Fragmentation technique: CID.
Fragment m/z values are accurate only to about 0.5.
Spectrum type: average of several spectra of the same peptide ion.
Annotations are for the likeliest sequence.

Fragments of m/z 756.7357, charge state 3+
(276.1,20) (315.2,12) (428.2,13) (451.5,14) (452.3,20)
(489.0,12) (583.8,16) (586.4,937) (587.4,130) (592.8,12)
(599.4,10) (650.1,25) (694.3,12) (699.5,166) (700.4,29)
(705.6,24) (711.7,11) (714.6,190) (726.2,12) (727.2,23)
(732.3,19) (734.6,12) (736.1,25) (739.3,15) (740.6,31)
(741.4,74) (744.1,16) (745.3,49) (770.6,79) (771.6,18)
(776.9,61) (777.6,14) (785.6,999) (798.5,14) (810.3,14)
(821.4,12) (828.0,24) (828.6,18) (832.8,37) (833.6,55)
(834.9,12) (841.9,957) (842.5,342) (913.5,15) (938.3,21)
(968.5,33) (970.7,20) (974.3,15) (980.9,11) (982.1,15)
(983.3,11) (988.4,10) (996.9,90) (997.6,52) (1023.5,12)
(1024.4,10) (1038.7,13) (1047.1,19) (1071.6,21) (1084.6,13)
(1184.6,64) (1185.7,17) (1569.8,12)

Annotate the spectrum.
276.1 [y2]; 586.4 [y5]; 699.5 [y6]; 770.6 [y7]; 1084.6 [y10]; 736.1 [y14 2+]; 452.3 [b1]; 1071.6 [b7]; 1184.6 [b8]; 714.6 [b10 2+]; 1569.8 [b12]; 785.6 [b12 2+]; 841.9 [b13 2+]; 996.9 [b16 2+]; 705.6 [b10-H2O 2+]; 587.4 [y5 M+1]; 700.4 [y6 M+1]; 771.6 [y7 M+1]; 1185.7 [b8 M+1]

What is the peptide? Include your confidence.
{"(itraq8)-FFQADGTLNEAAIPNVTR": "firm"}

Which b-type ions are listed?
b1, b7, b8, b10, b12, b13 and b16.

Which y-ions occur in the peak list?
y2, y5, y6, y7, y10 and y14.

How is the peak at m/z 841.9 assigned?
At m/z 841.9 the ion is b13 2+, which denotes the first 13 residues (FFQADGTLNEAAI), charge 2+.